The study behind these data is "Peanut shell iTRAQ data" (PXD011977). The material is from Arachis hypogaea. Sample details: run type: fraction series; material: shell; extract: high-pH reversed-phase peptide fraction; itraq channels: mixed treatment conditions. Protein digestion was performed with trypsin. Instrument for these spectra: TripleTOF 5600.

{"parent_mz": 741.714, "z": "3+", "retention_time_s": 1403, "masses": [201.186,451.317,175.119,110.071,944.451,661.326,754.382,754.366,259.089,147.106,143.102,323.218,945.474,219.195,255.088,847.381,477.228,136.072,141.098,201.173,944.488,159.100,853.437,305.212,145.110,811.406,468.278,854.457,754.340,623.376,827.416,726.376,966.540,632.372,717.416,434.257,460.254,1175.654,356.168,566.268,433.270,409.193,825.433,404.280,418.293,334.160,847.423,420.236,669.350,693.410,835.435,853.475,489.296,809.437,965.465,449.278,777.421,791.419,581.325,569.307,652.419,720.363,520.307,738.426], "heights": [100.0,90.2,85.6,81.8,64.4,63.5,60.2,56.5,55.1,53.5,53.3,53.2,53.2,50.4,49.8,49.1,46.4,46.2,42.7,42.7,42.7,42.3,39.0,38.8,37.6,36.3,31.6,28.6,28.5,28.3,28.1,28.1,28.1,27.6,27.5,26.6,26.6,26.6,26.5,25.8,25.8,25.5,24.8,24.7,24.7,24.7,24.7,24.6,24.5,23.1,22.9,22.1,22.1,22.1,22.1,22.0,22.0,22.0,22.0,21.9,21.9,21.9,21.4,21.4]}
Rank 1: [iTRAQ8plex]-YDGNVINAQPWGSGGEVR
Conf.: highly likely, 90%
Theoretical neutral mass: 2222.1023 Da | Backbone bonds with an ion: 7 of 17 | Measured neutral mass: 2222.120 Da
Annotated peaks:
- 175.119: y1
- 305.212: cleaved tag
- 460.254: y4
- 468.278: b1
- 661.326: y7
- 726.376: y14-H2O(2+)
- 754.366: b4
- 853.437: b5
- 944.451: y9